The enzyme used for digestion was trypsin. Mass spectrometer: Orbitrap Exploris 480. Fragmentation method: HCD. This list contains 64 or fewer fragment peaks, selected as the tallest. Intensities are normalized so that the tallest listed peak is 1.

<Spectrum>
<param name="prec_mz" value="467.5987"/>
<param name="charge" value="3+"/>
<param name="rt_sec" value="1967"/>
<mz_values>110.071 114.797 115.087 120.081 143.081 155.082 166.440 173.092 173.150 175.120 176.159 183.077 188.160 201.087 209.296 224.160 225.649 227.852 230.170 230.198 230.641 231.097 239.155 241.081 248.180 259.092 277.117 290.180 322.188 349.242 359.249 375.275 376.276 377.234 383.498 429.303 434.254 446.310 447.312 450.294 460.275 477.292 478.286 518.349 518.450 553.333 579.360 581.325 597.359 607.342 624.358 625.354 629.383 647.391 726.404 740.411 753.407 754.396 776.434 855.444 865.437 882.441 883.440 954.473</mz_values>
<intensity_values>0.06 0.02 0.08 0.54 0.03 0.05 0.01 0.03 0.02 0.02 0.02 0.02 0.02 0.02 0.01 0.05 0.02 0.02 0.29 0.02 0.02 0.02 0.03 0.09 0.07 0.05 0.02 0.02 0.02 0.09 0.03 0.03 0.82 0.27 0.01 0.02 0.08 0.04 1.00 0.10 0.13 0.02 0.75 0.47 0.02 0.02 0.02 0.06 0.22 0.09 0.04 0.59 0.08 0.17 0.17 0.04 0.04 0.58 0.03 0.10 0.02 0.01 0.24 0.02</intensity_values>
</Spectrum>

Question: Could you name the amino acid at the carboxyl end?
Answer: Residue: lysine (K).

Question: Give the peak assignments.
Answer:
376.276 y1
447.312 y2
224.160 y2^2
518.349 y3
647.391 y4
776.434 y5
377.234 b1
478.286 b2
625.354 b3
754.396 b4
883.440 b5
954.473 b6
359.249 y1-17
429.303 y2-18
629.383 y4-18
460.275 b2-18
607.342 b3-18
349.242 a1
450.294 a2
597.359 a3
726.404 a4
855.444 a5
115.087 internal-AA-28
143.081 internal-AA
173.092 internal-EA-28
183.077 internal-EA-18
201.087 internal-EA
231.097 internal-EE-28
241.081 internal-EE-18
259.092 internal-EE
277.117 internal-FE
120.081 imm F
230.170 tag ion

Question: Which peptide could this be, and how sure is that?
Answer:
- [+229.1629]-FTFEEAAK[+229.1629] (0.99)

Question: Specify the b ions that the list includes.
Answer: b1, b2, b3, b4, b5 and b6.

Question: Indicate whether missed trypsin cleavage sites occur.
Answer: The peptide contains none.

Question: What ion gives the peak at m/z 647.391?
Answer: The peak at m/z 647.391 comes from y4, that is, the last 4 residues (EAAK), charge 1+.

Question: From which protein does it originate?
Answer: Versican core protein (VCAN, P13611), residues 261 to 268.